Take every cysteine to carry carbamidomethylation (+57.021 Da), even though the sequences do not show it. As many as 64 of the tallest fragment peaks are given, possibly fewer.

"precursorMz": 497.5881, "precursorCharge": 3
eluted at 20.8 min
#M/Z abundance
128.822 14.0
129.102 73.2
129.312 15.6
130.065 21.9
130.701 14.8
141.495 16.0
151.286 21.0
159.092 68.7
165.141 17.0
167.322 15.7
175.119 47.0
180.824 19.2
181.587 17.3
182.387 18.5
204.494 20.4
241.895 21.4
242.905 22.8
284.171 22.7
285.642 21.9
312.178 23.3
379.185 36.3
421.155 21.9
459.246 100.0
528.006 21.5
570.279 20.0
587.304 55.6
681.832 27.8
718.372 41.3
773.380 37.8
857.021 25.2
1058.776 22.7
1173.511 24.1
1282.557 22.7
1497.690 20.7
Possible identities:
1. KKSSTGEWQFHR, probability 99%
Calculated mass: 1489.7426 Da
Intensity explained: 52%
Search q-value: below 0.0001
Taxon: Flavobacterium johnsoniae
Order taken from the database: S3-E7
Assigned peaks:
129.102	b2++
159.092	immonium W
175.119	y1
285.642	y4-NH3++
312.178	y2
459.246	y3
570.279	y4-NH3
587.304	y4
681.832	y11++
718.372	b7
773.380	y5

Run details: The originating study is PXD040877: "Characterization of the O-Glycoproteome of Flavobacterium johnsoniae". The sample was sourced from Flavobacterium johnsoniae UW101. Experimental condition: strain: UW101; extract: SDS-PAGE gel bands, trypsin digest. Proteins were cut into peptides with trypsin. Acquisition instrument: Orbitrap Fusion Lumos.